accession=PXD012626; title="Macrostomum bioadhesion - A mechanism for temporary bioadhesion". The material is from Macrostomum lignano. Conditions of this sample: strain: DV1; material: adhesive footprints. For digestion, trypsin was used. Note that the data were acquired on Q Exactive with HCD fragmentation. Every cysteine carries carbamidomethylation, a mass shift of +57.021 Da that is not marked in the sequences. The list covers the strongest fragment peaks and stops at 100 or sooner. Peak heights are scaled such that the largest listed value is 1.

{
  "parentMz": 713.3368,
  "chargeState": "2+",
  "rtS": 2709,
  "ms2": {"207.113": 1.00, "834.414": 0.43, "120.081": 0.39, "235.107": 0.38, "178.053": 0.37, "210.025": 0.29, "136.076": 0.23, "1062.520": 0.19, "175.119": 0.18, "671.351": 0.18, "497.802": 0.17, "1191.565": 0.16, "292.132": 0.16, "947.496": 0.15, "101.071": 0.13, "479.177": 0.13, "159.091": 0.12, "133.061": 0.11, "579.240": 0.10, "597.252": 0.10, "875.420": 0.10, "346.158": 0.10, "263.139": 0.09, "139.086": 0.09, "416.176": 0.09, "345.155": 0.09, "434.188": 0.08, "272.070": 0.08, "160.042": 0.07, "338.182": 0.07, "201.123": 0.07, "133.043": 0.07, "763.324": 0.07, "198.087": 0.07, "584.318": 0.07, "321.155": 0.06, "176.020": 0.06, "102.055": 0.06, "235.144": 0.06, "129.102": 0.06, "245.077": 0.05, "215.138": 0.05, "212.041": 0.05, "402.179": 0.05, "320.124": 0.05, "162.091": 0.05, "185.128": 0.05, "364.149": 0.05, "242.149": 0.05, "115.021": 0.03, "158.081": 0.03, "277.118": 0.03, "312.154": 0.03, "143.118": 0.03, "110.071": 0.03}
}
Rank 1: SFEDIYSFVYR, confident, 99%
PTMs: none; Molecular formula: C68H92N14O20; Explained intensity: 56%; Bond coverage: 8 of 10; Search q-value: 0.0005; Precursor neutral mass: 1424.659 Da; Order not fixed by the main ion series: S1-F2, F8-V9
Labelled peaks: a2 at 207.113, y6 at 834.414, imm F at 120.081, b2 at 235.107, imm Y at 136.076, y8 at 1062.520, y1 at 175.119, y5 at 671.351, y9 at 1191.565, y7 at 947.496, b4 at 479.177, internal VY at 263.139, y2 at 338.182, y4 at 584.318, y2-NH3 at 321.155, imm E at 102.055, internal VY-CO at 235.144, internal ED at 245.077, b3 at 364.149, internal FE at 277.118